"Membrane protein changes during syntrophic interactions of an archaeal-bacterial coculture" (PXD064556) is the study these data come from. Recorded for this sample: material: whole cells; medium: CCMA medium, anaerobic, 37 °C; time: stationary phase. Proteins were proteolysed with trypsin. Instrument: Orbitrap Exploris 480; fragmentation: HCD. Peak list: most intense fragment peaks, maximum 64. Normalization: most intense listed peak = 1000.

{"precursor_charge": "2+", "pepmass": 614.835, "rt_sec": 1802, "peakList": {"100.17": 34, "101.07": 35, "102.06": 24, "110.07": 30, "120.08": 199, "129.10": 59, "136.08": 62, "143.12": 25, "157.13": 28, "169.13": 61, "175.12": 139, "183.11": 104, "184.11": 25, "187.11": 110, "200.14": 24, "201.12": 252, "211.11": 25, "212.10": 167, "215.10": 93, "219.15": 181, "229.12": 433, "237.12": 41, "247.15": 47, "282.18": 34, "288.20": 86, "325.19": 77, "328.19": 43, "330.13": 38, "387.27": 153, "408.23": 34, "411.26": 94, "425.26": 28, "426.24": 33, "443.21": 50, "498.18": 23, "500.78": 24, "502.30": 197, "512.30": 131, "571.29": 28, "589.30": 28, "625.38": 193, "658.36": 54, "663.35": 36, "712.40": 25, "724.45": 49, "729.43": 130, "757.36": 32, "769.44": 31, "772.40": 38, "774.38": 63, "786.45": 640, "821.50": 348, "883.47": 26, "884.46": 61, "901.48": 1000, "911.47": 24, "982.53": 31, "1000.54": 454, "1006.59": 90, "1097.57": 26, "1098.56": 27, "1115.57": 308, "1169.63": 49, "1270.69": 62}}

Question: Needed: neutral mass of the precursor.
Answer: 1227.655 Da [(m/z − 1.00728) × 2].

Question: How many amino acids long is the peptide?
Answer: Peptide length = 11 residues.

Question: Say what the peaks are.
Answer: 175.12 -> y1+ | 288.20 -> y2+ | 387.27 -> y3+ | 502.30 -> y4+ | 729.43 -> y6+ | 786.45 -> y7+ | 901.48 -> y8+ | 1000.54 -> y9+ | 500.78 -> y9++ | 1115.57 -> y10+ | 229.12 -> b2+ | 328.19 -> b3+ | 443.21 -> b4+ | 712.40 -> y6-NH3+ | 883.47 -> y8-H2O+ | 884.46 -> y8-NH3+ | 982.53 -> y9-H2O+ | 1097.57 -> y10-H2O+ | 211.11 -> b2-H2O+ | 201.12 -> a2+ | 187.11 -> internal-DV-CO | 215.10 -> internal-DV | 330.13 -> internal-DVD

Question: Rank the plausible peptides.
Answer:
1. LDVDGNLDVLR (almost certain, 99%)
Likely interfering peptide: FVPNITYGQPVISHLR (3+, m/z 614.34): 247.15 -> b2+ | 425.26 -> y3+ | 512.30 -> y4+ | 625.38 -> y5+ | 724.45 -> y6+ | 821.50 -> y7+ | 1006.59 -> y9+ | 1270.69 -> y11+